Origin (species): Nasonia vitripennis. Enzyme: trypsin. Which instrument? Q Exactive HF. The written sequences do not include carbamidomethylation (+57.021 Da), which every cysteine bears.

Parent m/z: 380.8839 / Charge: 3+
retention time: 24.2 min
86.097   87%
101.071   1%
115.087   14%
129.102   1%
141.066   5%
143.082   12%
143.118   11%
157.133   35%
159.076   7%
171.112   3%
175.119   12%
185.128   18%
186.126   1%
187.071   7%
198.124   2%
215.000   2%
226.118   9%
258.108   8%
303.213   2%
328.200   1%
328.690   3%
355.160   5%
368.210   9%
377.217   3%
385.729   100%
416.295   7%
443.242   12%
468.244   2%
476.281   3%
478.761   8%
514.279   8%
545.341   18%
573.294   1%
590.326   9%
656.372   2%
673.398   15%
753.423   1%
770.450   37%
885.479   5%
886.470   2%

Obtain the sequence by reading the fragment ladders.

The precursor sits at m/z 380.8839 with charge 3+, so the neutral mass is 1139.630 Da.

y ladder, read from the C-terminal end, beginning with water plus a proton (19.018):
y1 175.119: +156.101 = R
y2 303.213: +128.094 = K
y3 416.295: +113.082 = L/I
y4 545.341: +129.046 = E
y5 673.398: +128.057 = Q
y6 770.450: +97.052 = P
y7 885.479: +115.029 = D
Delta mass, final y ion to intact peptide (MH+): 255.16 = a gap that fits R + V (order open)

b series (read from the N-terminus; start 1.007, a proton):
b2 185.128: +184.121 = a gap that fits A + L/I (order open)
b ion 468.244: +283.116 = a gap that fits P + W (order open)

The complement of y 885.479 lies 71.04 from b 185.128: A

The steps fix <gap 184.121>ADPQELKR, where a mass stands for residues that they leave open. Each L may be isoleucine.

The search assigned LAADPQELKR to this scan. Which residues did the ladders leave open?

184.121: LA, 184.121 by calculation
The peptide's calculated mass is 1139.630 Da.

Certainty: 0.99
Annotated peaks:
86.097 → imm. L/I
101.071 → imm. Q
115.087 → internal AA-CO
143.082 → internal AA
157.133 → a2
159.076 → internal AD-CO
175.119 → y1
185.128 → b2
187.071 → internal AD
198.124 → internal PQ-CO
226.118 → internal PQ
258.108 → internal QE
303.213 → y2
328.200 → y5-H2O(2+)
328.690 → y5-NH3(2+)
355.160 → internal PQE
377.217 → y6-NH3(2+)
385.729 → y6(2+)
416.295 → y3
443.242 → y7(2+)
468.244 → b5
478.761 → y8(2+)
514.279 → y9(2+)
545.341 → y4
656.372 → y5-NH3
673.398 → y5
753.423 → y6-NH3
770.450 → y6
885.479 → y7